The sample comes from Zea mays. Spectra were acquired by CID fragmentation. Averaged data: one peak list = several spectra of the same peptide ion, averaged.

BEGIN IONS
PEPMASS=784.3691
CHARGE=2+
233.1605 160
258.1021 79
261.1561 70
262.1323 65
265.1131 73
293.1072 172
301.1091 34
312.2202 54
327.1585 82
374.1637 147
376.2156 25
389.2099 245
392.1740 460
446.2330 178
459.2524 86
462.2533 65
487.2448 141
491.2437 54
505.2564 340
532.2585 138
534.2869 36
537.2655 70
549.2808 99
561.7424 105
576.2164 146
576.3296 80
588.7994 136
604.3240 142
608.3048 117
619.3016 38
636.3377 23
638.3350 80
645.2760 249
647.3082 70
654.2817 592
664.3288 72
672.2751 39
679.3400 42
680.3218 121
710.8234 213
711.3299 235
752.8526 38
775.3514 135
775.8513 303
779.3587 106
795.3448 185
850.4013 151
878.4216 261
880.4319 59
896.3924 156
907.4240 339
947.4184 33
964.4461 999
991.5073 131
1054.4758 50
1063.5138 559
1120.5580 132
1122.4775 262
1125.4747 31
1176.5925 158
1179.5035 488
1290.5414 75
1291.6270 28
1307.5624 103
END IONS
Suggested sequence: FLQGPETDMSTVDK
How sure: confident, 99%
Chemical formula: C67H106N16O25S
Explained intensity: 42%
Stretches of unproven order: P5-E6, T11-V12, D13-K14
Assigned peaks: 262.1323 -> y2; 462.2533 -> y4; 549.2808 -> y5; 680.3218 -> y6; 795.3448 -> y7; 896.3924 -> y8; 1122.4775 -> y10; 561.7424 -> y10++; 1179.5035 -> y11; 1307.5624 -> y12; 654.2817 -> y12++; 710.8234 -> y13++; 261.1561 -> b2; 389.2099 -> b3; 446.2330 -> b4; 532.2585 -> y5-NH3; 1290.5414 -> y12-NH3; 645.2760 -> y12-H2O++; 233.1605 -> a2; 775.3514 -> p-H2O++; 775.8513 -> p-NH3++; 711.3299 -> y13++ 13C